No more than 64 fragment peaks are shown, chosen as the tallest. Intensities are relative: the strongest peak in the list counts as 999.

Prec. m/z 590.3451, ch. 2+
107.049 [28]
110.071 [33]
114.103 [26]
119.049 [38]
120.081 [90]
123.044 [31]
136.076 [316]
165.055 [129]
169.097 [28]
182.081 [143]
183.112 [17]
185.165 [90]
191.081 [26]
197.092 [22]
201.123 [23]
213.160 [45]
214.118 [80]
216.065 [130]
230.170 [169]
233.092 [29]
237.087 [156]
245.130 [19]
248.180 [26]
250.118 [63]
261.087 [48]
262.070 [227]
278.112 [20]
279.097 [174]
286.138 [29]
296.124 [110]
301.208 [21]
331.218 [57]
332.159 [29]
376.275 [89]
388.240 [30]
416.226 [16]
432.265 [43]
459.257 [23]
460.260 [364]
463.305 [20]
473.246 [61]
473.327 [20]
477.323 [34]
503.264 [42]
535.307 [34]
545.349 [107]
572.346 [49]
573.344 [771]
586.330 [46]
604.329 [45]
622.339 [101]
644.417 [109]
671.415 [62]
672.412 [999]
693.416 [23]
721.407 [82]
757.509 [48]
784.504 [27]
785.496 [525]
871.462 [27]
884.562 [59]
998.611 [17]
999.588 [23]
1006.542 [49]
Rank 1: [+229.1629]-TELVLVNY 99%
PTMs: a TMT 6/10/11-plex tag on the N-terminus; Molecular formula: C52[13C]4H91N10[15N]O16; Theoretical neutral mass: 1178.6750 Da; Share of listed intensity explained: 65%; Bond coverage: 7 of 7; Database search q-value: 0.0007; Specificity: one end was not made by the enzyme; Stretches of unproven order: none
Peak labels:
107.049 [28] none
110.071 [33] none
114.103 [26] none
119.049 [38] none
120.081 [90] none
123.044 [31] none
136.076 [316] imm Y
165.055 [129] none
169.097 [28] none
182.081 [143] y1
183.112 [17] none
185.165 [90] int LV-CO
191.081 [26] none
197.092 [22] none
201.123 [23] none
213.160 [45] int LV
214.118 [80] int VN
216.065 [130] none
230.170 [169] intact tag
233.092 [29] none
237.087 [156] none
245.130 [19] none
248.180 [26] none
250.118 [63] none
261.087 [48] none
262.070 [227] none
278.112 [20] y2-H2O
279.097 [174] y2-NH3
286.138 [29] none
296.124 [110] y2
301.208 [21] none
331.218 [57] b1
332.159 [29] none
376.275 [89] none
388.240 [30] none
416.226 [16] none
432.265 [43] a2
459.257 [23] none
460.260 [364] b2
463.305 [20] none
473.246 [61] none
473.327 [20] none
477.323 [34] none
503.264 [42] none
535.307 [34] none
545.349 [107] a3
572.346 [49] none
573.344 [771] b3
586.330 [46] none
604.329 [45] none
622.339 [101] none
644.417 [109] a4
671.415 [62] none
672.412 [999] b4
693.416 [23] none
721.407 [82] none
757.509 [48] none
784.504 [27] none
785.496 [525] b5
871.462 [27] none
884.562 [59] b6
998.611 [17] b7
999.588 [23] none
1006.542 [49] none

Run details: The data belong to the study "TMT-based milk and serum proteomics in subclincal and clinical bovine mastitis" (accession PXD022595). Sample species: Bos taurus. Recorded for this sample: material: serum. The digesting enzyme was trypsin. The experiment used Q Exactive as its mass spectrometer.